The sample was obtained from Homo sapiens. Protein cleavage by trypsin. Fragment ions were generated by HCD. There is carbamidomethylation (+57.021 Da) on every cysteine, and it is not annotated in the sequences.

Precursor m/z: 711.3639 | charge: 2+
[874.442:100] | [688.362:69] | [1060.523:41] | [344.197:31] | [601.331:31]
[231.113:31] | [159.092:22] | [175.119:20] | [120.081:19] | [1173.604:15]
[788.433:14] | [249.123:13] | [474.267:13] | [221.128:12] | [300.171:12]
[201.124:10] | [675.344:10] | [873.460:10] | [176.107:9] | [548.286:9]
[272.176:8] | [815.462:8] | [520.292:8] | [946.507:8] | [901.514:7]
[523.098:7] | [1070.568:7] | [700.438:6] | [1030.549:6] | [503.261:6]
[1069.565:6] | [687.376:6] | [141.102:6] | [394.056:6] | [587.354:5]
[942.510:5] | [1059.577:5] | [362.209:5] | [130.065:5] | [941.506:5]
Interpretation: FTLWWSPTIN(+0.98)R (confidence 99%)
Modified residues: deamidation on N10
Molecular formula: C69H96N16O17
Matched intensity: 73%
Cleavages seen: 6 of 10
Protein: Pre-mRNA-processing-splicing factor 8 (PRPF8, Q6P2Q9)
Protein positions: 1534-1544
Measured neutral mass: 1420.713 Da
Fragment matches: imm. F at 120.08 | imm. W at 159.09 | y1 at 175.12 | a2 at 221.13 | b2-H2O at 231.11 | b2 at 249.12 | LW-CO internal at 272.18 | LW internal at 300.17 | b3-H2O at 344.20 | b3 at 362.21 | a4 at 520.29 | b4 at 548.29 | y5 at 601.33 | y6 at 688.36 | y7 at 874.44 | y8 at 1060.52 | y9 at 1173.60